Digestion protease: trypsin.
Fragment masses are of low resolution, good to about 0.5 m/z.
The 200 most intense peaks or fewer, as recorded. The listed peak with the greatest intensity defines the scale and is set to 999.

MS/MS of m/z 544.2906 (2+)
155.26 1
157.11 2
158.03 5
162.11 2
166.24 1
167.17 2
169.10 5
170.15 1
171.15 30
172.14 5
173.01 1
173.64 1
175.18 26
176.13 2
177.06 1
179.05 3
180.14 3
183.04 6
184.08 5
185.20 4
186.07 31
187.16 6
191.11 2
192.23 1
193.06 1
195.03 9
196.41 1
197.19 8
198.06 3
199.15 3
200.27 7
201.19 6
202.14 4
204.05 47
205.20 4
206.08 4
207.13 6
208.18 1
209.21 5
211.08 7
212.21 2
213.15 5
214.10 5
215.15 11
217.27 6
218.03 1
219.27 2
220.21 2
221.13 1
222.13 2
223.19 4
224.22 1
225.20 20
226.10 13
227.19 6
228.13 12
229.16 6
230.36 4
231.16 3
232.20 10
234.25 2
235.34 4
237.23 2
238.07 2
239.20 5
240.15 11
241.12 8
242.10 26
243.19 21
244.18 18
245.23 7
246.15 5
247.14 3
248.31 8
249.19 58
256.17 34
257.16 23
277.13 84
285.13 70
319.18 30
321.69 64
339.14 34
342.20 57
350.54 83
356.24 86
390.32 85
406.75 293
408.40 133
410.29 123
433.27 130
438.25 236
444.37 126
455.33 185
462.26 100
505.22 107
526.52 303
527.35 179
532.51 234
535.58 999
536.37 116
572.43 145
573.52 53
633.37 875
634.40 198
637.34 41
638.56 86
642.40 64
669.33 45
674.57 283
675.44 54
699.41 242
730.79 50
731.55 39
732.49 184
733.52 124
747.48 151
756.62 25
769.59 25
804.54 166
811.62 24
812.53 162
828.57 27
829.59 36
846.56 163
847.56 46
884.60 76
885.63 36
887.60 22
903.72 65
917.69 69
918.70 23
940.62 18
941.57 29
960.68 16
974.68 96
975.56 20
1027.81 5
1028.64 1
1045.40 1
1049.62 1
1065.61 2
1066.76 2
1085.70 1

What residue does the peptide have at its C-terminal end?
K = lysine.

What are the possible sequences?
LGANVTVNDGK
ID confidence: 99%

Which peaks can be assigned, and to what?
171.15 -> b2, 242.10 -> b3, 319.18 -> y3, 356.24 -> b4, 433.27 -> y4, 438.25 -> b5-NH3, 455.33 -> b5, 535.58 -> precursor-H2O²⁺, 633.37 -> y6, 634.40 -> y6 M+1, 732.49 -> y7, 769.59 -> b8, 828.57 -> y8-H2O, 846.56 -> y8, 847.56 -> y8 M+1, 884.60 -> b9, 885.63 -> b9 M+1, 917.69 -> y9, 918.70 -> y9 M+1, 941.57 -> b10, 974.68 -> y10, 975.56 -> y10 M+1

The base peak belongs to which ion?
The ion precursor-H2O²⁺ gives the peak at m/z 535.58; it corresponds to the whole peptide after loss of water.